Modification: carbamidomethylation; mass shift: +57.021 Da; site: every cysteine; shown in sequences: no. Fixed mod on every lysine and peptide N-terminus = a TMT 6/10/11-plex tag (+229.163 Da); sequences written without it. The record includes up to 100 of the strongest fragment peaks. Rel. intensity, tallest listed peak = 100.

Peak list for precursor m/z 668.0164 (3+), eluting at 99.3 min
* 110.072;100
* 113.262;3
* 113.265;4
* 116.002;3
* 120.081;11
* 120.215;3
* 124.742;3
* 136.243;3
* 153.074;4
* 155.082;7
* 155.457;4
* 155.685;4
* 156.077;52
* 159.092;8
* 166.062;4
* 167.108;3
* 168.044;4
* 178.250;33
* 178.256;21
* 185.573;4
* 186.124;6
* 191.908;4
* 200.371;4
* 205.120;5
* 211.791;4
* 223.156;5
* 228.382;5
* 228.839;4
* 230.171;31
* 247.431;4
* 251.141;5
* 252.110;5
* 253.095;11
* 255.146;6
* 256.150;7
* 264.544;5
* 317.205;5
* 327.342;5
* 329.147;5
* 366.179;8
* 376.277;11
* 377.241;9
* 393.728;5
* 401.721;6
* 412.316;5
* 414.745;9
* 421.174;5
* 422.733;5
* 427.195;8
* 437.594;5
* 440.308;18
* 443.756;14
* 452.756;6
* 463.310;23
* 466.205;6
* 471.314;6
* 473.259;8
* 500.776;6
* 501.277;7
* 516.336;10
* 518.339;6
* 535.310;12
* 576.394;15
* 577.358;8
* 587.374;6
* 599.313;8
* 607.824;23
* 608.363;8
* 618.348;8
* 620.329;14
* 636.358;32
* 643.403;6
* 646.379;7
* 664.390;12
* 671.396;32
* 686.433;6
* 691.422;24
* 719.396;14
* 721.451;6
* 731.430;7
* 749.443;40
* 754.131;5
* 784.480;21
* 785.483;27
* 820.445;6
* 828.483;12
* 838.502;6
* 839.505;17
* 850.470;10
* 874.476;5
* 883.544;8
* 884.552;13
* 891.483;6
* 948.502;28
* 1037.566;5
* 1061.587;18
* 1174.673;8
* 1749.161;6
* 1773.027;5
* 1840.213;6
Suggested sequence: FASTLHNVDIFTGDVH (almost certain)
Chemical formula: C88[13C]4H137N22[15N]O27; Calculated monoisotopic mass: 2001.0159 Da; Error: +5.7 ppm; Intensity explained: 37%; Cleavage: one end was not made by the enzyme; Residues the ladder does not order: A2-S3, V8-D9, I10-T12, G13-D14
Fragment matches:
110.072 → immonium H
120.081 → immonium F
156.077 → y1
230.171 → tag ion
255.146 → y2
329.147 → internal NVD
377.241 → b1
421.174 → internal FTGD
427.195 → y4
443.756 → b6++
466.205 → internal HNVD
500.776 → b7++
501.277 → b7++ iso1
535.310 → b3
599.313 → b9-NH3++
607.824 → b9++
608.363 → a4
618.348 → b4-H2O
636.358 → b4
721.451 → a5
731.430 → b5-H2O
749.443 → b5

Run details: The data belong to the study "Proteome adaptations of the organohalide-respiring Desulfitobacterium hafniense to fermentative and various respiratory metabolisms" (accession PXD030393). The sample was prepared from Desulfitobacterium hafniense DCB-2. Recorded for this sample: strain: DCB-2; material: cells; extract: OFF-Gel peptide fraction; fraction: 04. The peptides result from digestion with trypsin. The mass spectrometer used was Orbitrap Fusion Lumos, with HCD as the fragmentation method.